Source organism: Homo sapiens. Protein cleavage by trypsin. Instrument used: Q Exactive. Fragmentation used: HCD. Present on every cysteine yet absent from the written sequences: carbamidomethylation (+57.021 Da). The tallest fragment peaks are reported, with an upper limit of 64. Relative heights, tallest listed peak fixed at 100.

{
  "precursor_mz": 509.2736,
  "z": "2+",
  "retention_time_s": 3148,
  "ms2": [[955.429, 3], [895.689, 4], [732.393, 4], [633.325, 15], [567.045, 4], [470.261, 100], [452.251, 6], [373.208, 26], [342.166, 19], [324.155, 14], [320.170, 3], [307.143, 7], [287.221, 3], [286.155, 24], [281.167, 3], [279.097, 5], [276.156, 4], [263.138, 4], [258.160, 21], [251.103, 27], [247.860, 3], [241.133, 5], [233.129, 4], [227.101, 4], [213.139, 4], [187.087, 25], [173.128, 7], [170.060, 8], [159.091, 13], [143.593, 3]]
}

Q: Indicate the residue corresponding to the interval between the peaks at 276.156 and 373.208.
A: The spacing of 97.052 matches proline (P), whose residue mass is 97.053.

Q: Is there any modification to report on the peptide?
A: No.

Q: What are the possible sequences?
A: VWVYPPEK
Estimated probability: 99%
Not ruled out: n/a

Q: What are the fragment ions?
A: 470.261 is y4, 373.208 is y3, 286.155 is b2, 258.160 is a2, 633.325 is y5, 324.155 is PPE internal, 159.091 is Imm-W, 452.251 is y4-18, 732.393 is y6, 276.156 is y2, 227.101 is PE internal, 263.138 is VY internal

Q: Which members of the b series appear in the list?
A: b2.

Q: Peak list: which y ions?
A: y2, y3, y4, y5 and y6.

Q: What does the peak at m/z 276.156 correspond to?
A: For m/z 276.156, the assignment is y2: the last 2 residues (EK), charge 1+.

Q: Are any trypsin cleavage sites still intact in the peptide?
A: No.